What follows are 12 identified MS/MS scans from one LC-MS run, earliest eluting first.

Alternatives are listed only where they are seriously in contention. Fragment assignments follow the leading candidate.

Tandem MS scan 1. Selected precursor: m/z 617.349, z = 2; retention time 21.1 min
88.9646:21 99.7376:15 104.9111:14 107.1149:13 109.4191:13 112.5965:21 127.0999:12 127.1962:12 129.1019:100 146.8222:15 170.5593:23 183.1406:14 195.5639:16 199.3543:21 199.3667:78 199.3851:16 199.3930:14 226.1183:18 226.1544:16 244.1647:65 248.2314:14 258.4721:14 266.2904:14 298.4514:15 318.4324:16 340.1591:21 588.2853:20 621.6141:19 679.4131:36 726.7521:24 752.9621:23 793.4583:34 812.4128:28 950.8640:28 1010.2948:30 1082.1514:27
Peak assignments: 244.1647 [y2 +PK], 679.4131 [y6], 793.4583 [y7 +N], 129.1019 [y1-18], 226.1544 [y2-18]
Likeliest peptide: KSPQNPQPLPK
Assignment confidence: 0.90
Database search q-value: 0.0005

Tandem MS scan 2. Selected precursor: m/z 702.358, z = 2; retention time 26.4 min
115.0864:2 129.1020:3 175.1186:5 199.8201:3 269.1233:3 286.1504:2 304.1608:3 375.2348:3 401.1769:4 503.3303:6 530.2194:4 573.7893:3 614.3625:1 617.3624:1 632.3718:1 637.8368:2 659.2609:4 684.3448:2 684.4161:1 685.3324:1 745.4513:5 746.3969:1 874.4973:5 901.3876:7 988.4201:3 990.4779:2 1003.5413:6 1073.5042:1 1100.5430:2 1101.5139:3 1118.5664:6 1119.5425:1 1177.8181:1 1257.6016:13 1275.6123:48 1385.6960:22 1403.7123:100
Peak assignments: 503.3303 [y4], 632.3718 [y5 +E], 745.4513 [y6 +L], 874.4973 [y7 +E], 1003.5413 [y8 +E], 1118.5664 [y9 +D], 637.8368 [y10^2 +R], 286.1504 [b2 +ER], 401.1769 [b3 +D], 530.2194 [b4 +E], 659.2609 [b5 +E], 901.3876 [b7 +LE], 988.4201 [b8 +S], 1257.6016 [b10 +LR], 129.1020 [y1-18], 614.3625 [y5-18], 269.1233 [b2-17], 1403.7123 [precursor]
Likeliest peptide: ERDEELESLRK
Assignment confidence: 0.99
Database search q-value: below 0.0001

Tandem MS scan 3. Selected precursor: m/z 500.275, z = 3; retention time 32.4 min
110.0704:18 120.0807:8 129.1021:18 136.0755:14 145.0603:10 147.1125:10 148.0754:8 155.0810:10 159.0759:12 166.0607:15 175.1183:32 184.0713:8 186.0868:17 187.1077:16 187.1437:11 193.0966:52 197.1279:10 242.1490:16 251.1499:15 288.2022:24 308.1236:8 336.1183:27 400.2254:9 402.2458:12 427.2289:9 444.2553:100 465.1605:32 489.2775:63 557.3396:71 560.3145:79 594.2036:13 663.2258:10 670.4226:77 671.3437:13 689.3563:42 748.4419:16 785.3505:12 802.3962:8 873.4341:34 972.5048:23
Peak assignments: 147.1125 [y1 +K], 802.3962 [y6], 873.4341 [y7 +A], 972.5048 [y8 +V], 129.1021 [y1-18], 155.0810 [b2-18]
Likeliest peptide: ATIQLVAQRPNC[Carbamidomethyl]K
Assignment confidence: 0.90
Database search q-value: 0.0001

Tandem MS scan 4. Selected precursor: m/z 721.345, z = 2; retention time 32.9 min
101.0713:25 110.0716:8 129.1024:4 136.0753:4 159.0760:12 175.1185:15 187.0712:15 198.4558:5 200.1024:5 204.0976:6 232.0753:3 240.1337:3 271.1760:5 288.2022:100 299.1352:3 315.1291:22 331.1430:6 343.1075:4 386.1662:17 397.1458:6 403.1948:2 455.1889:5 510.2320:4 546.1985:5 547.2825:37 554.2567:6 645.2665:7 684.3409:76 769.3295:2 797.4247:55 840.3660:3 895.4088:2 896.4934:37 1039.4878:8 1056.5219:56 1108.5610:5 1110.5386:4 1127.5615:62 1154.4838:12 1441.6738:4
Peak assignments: 175.1185 [y1 +R], 288.2022 [y2 +L], 547.2825 [y5 +GSD], 684.3409 [y6 +H], 797.4247 [y7 +I], 896.4934 [y8 +V], 1056.5219 [y9 +C[Carbamidomethyl]], 1127.5615 [y10 +A], 187.0712 [b2 +DA], 315.1291 [b3 +Q], 386.1662 [b4 +A], 546.1985 [b5 +C[Carbamidomethyl]], 645.2665 [b6 +V], 895.4088 [b8 +IH], 1154.4838 [b11 +GSD], 271.1760 [y2-17], 1039.4878 [y9-17], 1110.5386 [y10-17], 159.0760 [a2], 1441.6738 [precursor], 200.1024 [int. AQ], 232.0753 [int. AC[Carbamidomethyl]], 331.1430 [int. AC[Carbamidomethyl]V], 397.1458 [int. HGSD], 101.0713 [immonium Q], 110.0716 [immonium H]
Likeliest peptide: DAQAC[Carbamidomethyl]VIHGSDLR
Assignment confidence: 0.99
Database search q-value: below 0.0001

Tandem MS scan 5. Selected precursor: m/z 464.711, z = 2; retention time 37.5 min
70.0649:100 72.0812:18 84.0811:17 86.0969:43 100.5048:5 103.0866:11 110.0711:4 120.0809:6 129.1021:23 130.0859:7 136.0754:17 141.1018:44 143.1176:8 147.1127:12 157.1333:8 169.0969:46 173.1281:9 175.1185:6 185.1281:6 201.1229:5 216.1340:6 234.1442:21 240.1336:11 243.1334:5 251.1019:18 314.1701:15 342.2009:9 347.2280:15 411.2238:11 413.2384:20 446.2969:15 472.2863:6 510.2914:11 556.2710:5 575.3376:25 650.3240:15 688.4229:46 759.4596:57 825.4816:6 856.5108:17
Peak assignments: 175.1185 [y1 +R], 650.3240 [y5], 251.1019 [a2], 120.0809 [immonium F], 136.0754 [immonium Y]
Likeliest peptide: DYAQEFR
Assignment confidence: 0.90
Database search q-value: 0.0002
Probable co-eluting peptide: APAIEVISK [z=2] - 147.1127 [y1], 169.0969 [b2], 234.1442 [y2], 240.1336 [b3], 347.2280 [y3], 446.2969 [y4], 575.3376 [y5], 688.4229 [y6], 759.4596 [y7], 856.5108 [y8]

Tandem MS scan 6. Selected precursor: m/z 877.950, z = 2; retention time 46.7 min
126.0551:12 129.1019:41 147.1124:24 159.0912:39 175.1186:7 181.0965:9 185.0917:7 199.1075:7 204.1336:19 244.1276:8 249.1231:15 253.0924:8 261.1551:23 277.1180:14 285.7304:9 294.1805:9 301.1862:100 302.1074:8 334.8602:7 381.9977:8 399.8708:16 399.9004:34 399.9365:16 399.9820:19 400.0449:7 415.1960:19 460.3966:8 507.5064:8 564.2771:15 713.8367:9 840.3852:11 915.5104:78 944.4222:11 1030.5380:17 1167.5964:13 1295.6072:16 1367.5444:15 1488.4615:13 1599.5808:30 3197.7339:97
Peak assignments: 147.1124 [y1 +K], 261.1551 [y2 +N], 915.5104 [y8], 1030.5380 [y9 +D], 1167.5964 [y10 +H], 277.1180 [b2 +FE], 840.3852 [b7], 129.1019 [y1-18], 244.1276 [y2-17], 249.1231 [a2], 564.2771 [int. PTLHD]
Likeliest peptide: FEPTLHDPTIETINK
Assignment confidence: 0.90
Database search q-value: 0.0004

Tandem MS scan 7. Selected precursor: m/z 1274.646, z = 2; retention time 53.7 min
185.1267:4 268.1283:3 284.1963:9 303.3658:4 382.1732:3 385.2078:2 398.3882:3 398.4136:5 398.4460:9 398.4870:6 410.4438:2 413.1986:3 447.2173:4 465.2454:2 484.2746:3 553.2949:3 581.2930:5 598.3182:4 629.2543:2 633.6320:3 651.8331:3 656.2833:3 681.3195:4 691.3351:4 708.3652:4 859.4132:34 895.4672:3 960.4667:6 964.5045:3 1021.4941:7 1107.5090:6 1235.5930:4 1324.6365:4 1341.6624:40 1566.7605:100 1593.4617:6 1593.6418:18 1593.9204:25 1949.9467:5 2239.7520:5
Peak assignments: 447.2173 [y4], 859.4132 [y8], 960.4667 [y9 +T], 1341.6624 [y13], 1566.7605 [y16 +PGA], 185.1267 [b2 +AI], 284.1963 [b3 +V], 484.2746 [b5 +AE], 598.3182 [b6 +N], 1324.6365 [y13-17], 581.2930 [b6-17], 964.5045 [b10-18], 385.2078 [int. PSTV], 413.1986 [int. PTDV]
Likeliest peptide: AIVAENPSTVPGAPGNLTPTDVDANK
Assignment confidence: 0.90
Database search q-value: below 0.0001

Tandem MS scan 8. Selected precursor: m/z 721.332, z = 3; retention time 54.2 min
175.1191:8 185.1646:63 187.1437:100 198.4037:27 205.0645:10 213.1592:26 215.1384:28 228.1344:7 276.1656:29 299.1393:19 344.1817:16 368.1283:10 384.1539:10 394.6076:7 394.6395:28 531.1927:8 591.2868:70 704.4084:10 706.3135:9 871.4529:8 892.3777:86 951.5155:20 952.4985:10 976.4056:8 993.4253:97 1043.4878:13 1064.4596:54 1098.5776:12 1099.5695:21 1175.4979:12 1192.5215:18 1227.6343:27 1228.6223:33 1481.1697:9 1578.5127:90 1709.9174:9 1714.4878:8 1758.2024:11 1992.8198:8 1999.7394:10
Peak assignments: 175.1191 [y1 +R], 276.1656 [y2 +T], 591.2868 [y4 +WE], 706.3135 [y5 +D], 892.3777 [y7 +GE], 993.4253 [y8 +T], 1064.4596 [y9 +A], 1192.5215 [y10 +Q], 213.1592 [b2 +IV], 976.4056 [y8-17], 1175.4979 [y10-17], 185.1646 [a2], 205.0645 [int. GM[Oxidation]], 228.1344 [int. VQ], 368.1283 [int. YGM[Oxidation]], 384.1539 [int. YYG], 531.1927 [int. YYGM[Oxidation]]
Likeliest peptide: IVYYGM[Oxidation]VQQATGEDWETR
Assignment confidence: 0.99
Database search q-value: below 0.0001

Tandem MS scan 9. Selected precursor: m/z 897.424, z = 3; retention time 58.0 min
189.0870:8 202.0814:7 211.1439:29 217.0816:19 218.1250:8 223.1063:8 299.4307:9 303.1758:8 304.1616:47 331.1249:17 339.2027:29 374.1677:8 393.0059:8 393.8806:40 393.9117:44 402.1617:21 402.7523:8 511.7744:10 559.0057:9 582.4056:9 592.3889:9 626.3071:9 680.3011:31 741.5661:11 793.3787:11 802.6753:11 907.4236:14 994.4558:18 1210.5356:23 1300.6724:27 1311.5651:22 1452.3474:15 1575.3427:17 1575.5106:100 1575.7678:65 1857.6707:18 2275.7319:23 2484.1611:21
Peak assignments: 304.1616 [y2 +ER], 680.3011 [y5 +NFD], 793.3787 [y6 +I], 907.4236 [y7 +N], 994.4558 [y8 +S], 1210.5356 [y10 +DT], 1311.5651 [y11 +T], 217.0816 [b2 +SE], 331.1249 [b3 +N], 402.1617 [b4 +A], 189.0870 [a2], 374.1677 [a4], 339.2027 [int. PIQ]
Likeliest peptide: SENAPIQPIVNSETDTSNINFDER
Assignment confidence: 0.90
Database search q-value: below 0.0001

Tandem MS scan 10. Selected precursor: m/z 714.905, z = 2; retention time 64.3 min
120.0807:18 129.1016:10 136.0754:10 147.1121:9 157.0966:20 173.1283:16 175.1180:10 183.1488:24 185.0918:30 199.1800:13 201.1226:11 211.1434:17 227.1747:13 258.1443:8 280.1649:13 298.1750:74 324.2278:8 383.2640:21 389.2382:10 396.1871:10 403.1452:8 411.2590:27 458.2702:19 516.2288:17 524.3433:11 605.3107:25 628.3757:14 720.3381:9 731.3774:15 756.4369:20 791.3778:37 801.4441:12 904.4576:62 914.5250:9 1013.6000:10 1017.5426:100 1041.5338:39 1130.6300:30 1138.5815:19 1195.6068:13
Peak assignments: 147.1121 [y1 +K], 801.4441 [y7], 914.5250 [y8 +I], 1013.6000 [y9 +V], 201.1226 [b2 +TV], 129.1016 [y1-18], 258.1443 [y2-18], 173.1283 [a2]
Likeliest peptide: TVNTVINALINEK
Assignment confidence: 0.90
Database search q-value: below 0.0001

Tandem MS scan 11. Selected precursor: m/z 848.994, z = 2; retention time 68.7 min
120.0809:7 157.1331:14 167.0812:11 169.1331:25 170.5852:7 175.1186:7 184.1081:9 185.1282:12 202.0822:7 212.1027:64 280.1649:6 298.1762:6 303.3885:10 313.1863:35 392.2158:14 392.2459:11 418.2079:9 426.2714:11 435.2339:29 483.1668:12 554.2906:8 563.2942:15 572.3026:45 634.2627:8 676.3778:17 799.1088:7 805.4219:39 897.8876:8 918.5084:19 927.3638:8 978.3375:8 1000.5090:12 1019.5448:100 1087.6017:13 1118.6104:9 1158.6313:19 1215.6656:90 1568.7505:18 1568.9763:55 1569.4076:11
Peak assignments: 1087.6017 [y10], 1158.6313 [y11 +A], 185.1282 [b2 +AI], 313.1863 [b3 +Q], 426.2714 [b4 +I], 157.1331 [a2]
Likeliest peptide: AIQIIASSPLQLDLSK
Assignment confidence: 0.90
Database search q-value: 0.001

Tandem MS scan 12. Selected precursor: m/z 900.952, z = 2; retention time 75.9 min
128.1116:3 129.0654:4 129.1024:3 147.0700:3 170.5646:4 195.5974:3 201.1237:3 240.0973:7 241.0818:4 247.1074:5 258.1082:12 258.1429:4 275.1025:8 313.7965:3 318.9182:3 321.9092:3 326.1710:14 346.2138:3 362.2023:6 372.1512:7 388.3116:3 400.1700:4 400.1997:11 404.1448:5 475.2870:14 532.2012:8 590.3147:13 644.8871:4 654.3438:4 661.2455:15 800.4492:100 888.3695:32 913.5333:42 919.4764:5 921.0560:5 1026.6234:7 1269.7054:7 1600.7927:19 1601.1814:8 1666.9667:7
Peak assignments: 362.2023 [y3 +SQK], 475.2870 [y4 +L], 590.3147 [y5 +D], 800.4492 [y7 +PL], 913.5333 [y8 +I], 1026.6234 [y9 +I], 1269.7054 [y11 +EN], 275.1025 [b2 +[Gln->pyro-Glu]-QY], 404.1448 [b3 +E], 532.2012 [b4 +Q], 661.2455 [b5 +E], 888.3695 [b7 +NI], 129.1024 [y1-18], 258.1429 [y2-17], 247.1074 [a2], 201.1237 [int. LS], 240.0973 [int. EQ-18], 258.1082 [int. EQ], 326.1710 [int. PLD], 372.1512 [int. QEN], 654.3438 [int. PLDLSQ]
Likeliest peptide: [Gln->pyro-Glu]-QYEQENIIPLDLSQK
Assignment confidence: 0.99
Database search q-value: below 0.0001

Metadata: Derived from Schistosoma mansoni. Sample conditions: material: esophageal fragment of adult worm; time: adult, 45 days after mouse infection. Protease: trypsin. Mass spectrometer: Q Exactive HF.